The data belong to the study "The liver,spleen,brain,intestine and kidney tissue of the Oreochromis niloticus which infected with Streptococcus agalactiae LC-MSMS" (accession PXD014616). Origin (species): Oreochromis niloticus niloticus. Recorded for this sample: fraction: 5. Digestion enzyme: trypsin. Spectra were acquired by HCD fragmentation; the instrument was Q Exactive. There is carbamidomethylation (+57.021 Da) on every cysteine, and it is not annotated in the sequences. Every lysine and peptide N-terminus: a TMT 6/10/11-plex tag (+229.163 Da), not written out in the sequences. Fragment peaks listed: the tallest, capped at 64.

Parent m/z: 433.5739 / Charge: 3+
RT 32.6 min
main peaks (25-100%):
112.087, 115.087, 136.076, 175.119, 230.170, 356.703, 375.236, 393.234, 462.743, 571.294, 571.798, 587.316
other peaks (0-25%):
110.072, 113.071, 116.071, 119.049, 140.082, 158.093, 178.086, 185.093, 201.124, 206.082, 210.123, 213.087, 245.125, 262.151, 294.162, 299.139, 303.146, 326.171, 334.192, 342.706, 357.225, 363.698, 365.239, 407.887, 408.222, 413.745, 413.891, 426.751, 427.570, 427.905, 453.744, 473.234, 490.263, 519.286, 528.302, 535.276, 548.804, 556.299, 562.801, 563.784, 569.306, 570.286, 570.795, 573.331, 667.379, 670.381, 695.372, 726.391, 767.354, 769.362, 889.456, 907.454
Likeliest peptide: YYRPDLSR
How sure: almost certain
Modifications: only the fixed ones; Molecular formula: C56[13C]4H92N15[15N]O16; Precursor error: +1.3 ppm; Share of listed intensity explained: 74%; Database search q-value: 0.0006; From protein: Proteasome subunit beta (PSMB2, I3K7P5); Protein positions: 151-158; Taxon: Oreochromis niloticus; Neutral mass: 1297.700 Da; Order not shown by the fragments: none
Fragment ions:
- 112.09: Imm-R-17
- 136.08: Imm-Y
- 158.09: y1-17
- 175.12: y1
- 185.09: int PD-28
- 201.12: int LS
- 213.09: int PD
- 230.17: whole tag
- 245.13: y2-17
- 262.15: y2
- 294.16: y5^2+
- 326.17: int PDL
- 356.70: b3^2+
- 357.23: y3-18
- 363.70: y6-17^2+
- 365.24: a1
- 375.24: y3
- 393.23: b1
- 427.57: precursor-18^3+
- 427.91: precursor-18^3+ iso1
- 453.74: y7^2+
- 462.74: b5^2+
- 473.23: y4-17
- 490.26: y4
- 519.29: b6^2+
- 528.30: a2
- 556.30: b2
- 562.80: b7^2+
- 569.31: y5-18
- 570.29: y5-17
- 587.32: y5
- 695.37: b3-17
- 726.39: y6-17
- 889.46: y7-17
- 907.45: b5-17